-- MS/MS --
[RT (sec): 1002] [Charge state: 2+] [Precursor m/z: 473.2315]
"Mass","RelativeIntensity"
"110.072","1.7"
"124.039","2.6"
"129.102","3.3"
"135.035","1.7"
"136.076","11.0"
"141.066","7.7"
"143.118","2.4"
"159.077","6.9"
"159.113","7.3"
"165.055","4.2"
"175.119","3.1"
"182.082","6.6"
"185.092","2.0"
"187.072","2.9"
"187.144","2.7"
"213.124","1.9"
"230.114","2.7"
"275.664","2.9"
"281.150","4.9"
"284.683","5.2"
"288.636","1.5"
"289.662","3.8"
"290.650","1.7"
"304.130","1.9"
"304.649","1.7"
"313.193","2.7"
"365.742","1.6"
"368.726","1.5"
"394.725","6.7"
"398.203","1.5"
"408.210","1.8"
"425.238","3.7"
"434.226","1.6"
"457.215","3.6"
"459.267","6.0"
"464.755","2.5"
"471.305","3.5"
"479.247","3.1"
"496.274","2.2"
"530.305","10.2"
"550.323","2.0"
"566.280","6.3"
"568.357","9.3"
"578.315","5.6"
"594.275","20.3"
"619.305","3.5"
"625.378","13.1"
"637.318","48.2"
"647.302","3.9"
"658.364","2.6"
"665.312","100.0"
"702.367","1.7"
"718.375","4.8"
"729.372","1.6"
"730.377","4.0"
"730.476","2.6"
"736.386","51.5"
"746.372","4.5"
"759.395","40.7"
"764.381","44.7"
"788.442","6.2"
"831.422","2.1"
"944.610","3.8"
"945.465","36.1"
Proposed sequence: GEGGRHAVY
Match confidence: near certain, 99%
Chemical formula: C40H60N14O13
Calculated mass: 944.4464 Da
Mass error: +2.1 ppm
Matched intensity: 64%
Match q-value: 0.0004
Species: Homo sapiens
Measured neutral mass: 944.448 Da
Stretches of unproven order: G1-E2, G4-R5
Peak labels:
b7: 665.31
a8: 736.39
a7: 637.32
b8: 764.38
y7: 759.40
b6: 594.28
Y immonium: 136.08
a2: 159.08
y1: 182.08
a6: 566.28
y2: 281.15
b8-H2O: 746.37
b7-H2O: 647.30
b5: 457.22
b2: 187.07
int. GGRH: 408.21
y6: 702.37
H immonium: 110.07
b6-H2O++: 288.64
Likely also present: GTYGPPAKR (2+, m/z 473.76): y1 175.12, y4 471.31, y5 568.36, y6 625.38, y7 788.44

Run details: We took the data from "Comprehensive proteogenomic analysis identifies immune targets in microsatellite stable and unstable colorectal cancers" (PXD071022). The sample comes from Homo sapiens. The sample: material: primary tumor tissue (colon); clinical group: colorectal adenocarcinoma; extract: HLA class I peptides (W6/32 immunoprecipitation). Undigested sample; no protease applied. Instrument | Orbitrap Ascend.